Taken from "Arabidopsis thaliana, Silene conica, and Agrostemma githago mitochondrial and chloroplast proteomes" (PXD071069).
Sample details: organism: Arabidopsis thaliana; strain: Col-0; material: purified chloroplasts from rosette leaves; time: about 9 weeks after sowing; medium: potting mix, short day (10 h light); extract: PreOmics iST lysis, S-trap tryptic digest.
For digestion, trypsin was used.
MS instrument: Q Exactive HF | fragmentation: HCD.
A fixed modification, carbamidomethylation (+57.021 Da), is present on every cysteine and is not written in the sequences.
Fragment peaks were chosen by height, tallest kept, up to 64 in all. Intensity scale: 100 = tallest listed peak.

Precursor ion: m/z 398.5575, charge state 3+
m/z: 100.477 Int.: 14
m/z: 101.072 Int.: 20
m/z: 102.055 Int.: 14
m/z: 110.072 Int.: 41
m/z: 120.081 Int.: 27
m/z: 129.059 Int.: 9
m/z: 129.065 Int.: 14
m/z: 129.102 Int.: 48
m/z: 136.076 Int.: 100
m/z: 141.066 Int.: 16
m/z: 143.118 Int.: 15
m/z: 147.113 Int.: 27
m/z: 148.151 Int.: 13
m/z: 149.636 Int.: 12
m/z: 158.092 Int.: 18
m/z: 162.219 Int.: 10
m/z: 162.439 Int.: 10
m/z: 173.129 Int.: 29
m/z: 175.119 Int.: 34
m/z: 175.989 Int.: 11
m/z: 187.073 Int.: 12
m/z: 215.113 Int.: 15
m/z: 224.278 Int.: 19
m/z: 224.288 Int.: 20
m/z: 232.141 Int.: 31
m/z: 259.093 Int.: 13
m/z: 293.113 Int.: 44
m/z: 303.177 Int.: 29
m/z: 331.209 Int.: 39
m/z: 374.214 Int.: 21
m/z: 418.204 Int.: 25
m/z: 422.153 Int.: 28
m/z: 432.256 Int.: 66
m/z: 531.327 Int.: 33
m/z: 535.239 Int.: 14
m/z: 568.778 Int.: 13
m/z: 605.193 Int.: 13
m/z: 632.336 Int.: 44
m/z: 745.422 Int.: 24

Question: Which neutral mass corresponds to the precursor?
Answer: In daltons, 1192.651, from (m/z − 1.00728) × 3.

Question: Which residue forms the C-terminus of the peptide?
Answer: R = arginine.

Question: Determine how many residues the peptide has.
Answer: 11 residues long.

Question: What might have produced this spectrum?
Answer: LPTHITIDAGR 0.99

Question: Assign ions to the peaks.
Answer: 632.336 (y6), 110.072 (immonium H), 175.119 (y1), 232.141 (y2), 303.177 (y3), 418.204 (y4), 745.422 (y7), 158.092 (y1-NH3), 215.113 (y2-NH3)

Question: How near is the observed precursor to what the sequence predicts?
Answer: Error in ppm: -4.8 (calculated m/z 398.5594).